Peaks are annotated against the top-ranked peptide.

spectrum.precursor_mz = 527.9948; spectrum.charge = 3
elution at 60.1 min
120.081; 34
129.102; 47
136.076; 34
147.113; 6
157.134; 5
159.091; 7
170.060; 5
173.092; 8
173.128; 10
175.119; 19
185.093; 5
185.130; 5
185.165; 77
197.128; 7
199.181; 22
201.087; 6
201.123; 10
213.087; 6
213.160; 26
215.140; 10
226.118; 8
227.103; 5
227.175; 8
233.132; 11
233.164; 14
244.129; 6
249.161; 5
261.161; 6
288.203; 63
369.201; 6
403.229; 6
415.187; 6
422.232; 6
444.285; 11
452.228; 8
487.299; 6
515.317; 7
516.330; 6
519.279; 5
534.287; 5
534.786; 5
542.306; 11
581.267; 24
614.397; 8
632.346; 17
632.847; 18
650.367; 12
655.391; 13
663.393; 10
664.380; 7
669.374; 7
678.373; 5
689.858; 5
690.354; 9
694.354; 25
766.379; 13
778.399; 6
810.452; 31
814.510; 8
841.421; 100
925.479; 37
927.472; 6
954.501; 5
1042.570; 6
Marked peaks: 129.102 y_1-H2O; 147.113 y_1; 249.161 y_5-H2O++; 444.285 y_4; 515.317 y_5; 542.306 b_5; 614.397 y_6; 655.391 b_6; 814.510 y_8
Top hit: TRGQVLISLVAPVTK
Confidence: fairly confident, 90%
Modified residues: none
Chemical formula: C71H128N20O20
Error: +0.8 ppm
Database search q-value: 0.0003
Organism: Dicentrarchus labrax
Precursor neutral mass: 1580.963 Da
Order not shown by the fragments: T1-V5, S8-L9, P12-T14
Another precursor seems to contribute: KDFFIDLR/2 at m/z 527.29, with 175.119 y_1; 244.129 b_2; 288.203 y_2; 403.229 y_3; 766.379 b_6; 810.452 y_6; 925.479 y_7

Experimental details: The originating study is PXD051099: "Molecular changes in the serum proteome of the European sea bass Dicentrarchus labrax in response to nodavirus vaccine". The sample comes from Dicentrarchus labrax. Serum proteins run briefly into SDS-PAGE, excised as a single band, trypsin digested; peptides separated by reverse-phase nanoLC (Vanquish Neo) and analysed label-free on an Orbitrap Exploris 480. Proteolysis was carried out with trypsin. The mass spectrometer was Orbitrap Exploris 480.